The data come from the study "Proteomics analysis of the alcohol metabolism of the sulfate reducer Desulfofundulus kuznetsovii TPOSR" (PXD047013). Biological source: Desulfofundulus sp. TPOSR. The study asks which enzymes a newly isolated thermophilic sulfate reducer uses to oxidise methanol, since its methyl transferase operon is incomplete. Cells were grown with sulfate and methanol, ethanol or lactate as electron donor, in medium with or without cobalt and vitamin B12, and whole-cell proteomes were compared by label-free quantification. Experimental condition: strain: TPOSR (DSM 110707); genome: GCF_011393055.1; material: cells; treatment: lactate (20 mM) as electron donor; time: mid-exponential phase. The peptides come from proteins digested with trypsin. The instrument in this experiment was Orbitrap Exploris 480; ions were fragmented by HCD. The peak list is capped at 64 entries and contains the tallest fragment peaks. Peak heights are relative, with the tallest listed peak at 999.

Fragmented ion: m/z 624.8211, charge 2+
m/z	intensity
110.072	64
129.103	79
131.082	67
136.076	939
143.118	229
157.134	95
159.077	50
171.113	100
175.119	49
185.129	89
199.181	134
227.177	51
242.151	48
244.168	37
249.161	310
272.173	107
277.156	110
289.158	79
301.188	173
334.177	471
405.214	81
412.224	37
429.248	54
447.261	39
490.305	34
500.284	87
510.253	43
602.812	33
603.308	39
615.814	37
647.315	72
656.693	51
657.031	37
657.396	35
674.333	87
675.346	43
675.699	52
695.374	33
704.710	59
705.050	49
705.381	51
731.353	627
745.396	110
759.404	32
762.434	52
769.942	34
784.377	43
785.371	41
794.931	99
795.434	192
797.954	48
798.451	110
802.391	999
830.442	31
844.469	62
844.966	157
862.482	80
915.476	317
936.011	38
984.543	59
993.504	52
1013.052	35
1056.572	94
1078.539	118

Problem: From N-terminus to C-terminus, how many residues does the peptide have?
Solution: A total of 12 residues.

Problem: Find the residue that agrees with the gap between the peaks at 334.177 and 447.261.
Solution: Gap of 113.084 observed, consistent with residue mass 113.084 for leucine or isoleucine (L/I).

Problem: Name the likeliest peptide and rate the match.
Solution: GIYIAGC[Propionamide]AQGPK - fairly high

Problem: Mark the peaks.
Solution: y_1-H2O+ (129.103); immonium Y (136.076); a_2+ (143.118); internal IA-CO (157.134); b_2+ (171.113); internal IA (185.129); internal IAG (242.151); y_2+ (244.168); internal IY-CO (249.161); internal IY (277.156); y_3+ (301.188); b_3+ (334.177); internal YIAG (405.214); y_4-NH3+ (412.224); y_4+ (429.248); b_4+ (447.261); y_5+ (500.284); y_6+ (674.333); y_7+ (731.353); y_8-NH3+ (785.371); y_8+ (802.391); y_9+ (915.476); y_10+ (1078.539)